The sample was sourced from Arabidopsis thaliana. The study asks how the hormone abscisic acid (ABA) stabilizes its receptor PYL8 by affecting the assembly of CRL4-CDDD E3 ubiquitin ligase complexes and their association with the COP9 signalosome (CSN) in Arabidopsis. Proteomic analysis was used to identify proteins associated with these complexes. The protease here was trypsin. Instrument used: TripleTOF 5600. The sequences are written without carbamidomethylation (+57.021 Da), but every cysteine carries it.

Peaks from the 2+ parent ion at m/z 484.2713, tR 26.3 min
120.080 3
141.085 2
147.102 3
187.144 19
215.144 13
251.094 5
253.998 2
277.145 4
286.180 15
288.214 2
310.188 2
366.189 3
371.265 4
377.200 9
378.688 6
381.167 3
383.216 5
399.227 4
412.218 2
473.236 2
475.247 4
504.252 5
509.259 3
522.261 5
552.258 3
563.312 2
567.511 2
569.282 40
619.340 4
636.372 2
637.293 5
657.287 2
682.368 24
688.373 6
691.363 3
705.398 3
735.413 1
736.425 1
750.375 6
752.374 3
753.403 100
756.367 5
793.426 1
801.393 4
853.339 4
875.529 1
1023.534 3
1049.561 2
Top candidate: TIAIGEHAR [high, 99%]
Modifications: none
Formula: C41H70N14O13
Theoretical neutral mass: 966.5247 Da
Precursor mass error: +3.5 ppm
Bonds covered: 5 of 8
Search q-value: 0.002
Order not shown by the fragments: T1-I2, G5-E6, H7-A8
Marked peaks: 383.216 y3, 569.282 y5, 682.368 y6, 753.403 y7, 377.200 y7 2+, 286.180 b3, 793.426 b8, 366.189 y3-NH3, 552.258 y5-NH3, 187.144 a2